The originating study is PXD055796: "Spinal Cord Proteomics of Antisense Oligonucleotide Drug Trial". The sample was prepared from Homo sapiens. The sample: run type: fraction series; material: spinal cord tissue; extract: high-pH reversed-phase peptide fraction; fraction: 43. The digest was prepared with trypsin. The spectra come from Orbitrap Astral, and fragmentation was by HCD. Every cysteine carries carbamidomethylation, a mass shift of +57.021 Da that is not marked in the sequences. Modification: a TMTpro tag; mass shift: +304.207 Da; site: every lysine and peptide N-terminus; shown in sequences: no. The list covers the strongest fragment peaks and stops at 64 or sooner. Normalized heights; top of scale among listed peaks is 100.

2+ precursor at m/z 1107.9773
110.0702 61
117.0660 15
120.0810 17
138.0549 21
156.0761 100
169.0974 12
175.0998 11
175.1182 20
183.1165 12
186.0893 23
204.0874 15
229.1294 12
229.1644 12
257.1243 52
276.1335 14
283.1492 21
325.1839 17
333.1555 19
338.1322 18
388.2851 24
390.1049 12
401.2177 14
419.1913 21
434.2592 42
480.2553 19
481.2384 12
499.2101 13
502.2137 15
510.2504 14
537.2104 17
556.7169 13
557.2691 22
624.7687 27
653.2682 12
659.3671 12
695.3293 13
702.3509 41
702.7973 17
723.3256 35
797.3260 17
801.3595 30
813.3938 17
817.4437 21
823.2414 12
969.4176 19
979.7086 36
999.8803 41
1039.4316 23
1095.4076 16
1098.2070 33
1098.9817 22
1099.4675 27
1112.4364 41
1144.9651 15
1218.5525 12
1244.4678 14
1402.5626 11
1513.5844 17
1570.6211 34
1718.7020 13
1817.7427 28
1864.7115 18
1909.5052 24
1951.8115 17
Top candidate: ECENCDCLQGFQLTH [0.99]
Calculated monoisotopic mass: 2213.9465 Da
Precursor error: -2.9 ppm
Bonds covered: 8 of 14
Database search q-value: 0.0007
Protein: Tubulin beta-3 chain (TUBB3, Q13509)
Order not shown by the fragments: C2-E3, N4-C5, C7-Q9, F11-L13
Peak identities: 156.0761 is y1 +H, 257.1243 is y2 +T, 702.3509 is y6, 1218.5525 is y10, 434.2592 is b1 +E, 723.3256 is b3 +CE, 1112.4364 is b6 +NCD, 1513.5844 is b9 +CLQ, 1570.6211 is b10 +G, 480.2553 is y4-18, 481.2384 is y4-17, 813.3938 is y7-17, 1095.4076 is b6-17, 695.3293 is a3, 1098.9817 is precursor-18^2, 1099.4675 is precursor-17^2, 276.1335 is int FQ, 333.1555 is int QGF, 390.1049 is int NCD, 110.0702 is immonium H, 120.0810 is immonium F